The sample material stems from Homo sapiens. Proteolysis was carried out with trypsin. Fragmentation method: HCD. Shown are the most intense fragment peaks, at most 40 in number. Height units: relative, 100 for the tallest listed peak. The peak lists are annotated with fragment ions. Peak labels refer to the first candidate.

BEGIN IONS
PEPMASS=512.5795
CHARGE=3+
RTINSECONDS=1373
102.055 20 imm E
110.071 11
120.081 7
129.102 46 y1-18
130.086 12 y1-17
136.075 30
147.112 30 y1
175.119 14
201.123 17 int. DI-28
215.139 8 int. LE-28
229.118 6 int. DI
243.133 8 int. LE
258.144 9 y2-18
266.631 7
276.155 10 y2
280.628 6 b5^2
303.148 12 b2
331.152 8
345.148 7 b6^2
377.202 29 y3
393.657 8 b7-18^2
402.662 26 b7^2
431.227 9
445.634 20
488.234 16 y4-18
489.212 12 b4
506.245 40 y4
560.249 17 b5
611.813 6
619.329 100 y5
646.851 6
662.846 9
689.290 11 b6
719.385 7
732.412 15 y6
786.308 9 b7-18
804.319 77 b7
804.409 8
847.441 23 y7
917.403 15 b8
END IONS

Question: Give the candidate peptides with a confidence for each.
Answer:
1. (carb)-MKGEAEDILETEK: 99%

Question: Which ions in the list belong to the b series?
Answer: b2, b4, b5, b6, b7 and b8.

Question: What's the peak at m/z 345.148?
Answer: The identity of the m/z 345.148 peak is b6^2: the first 6 residues (MKGEAE), charge 2+.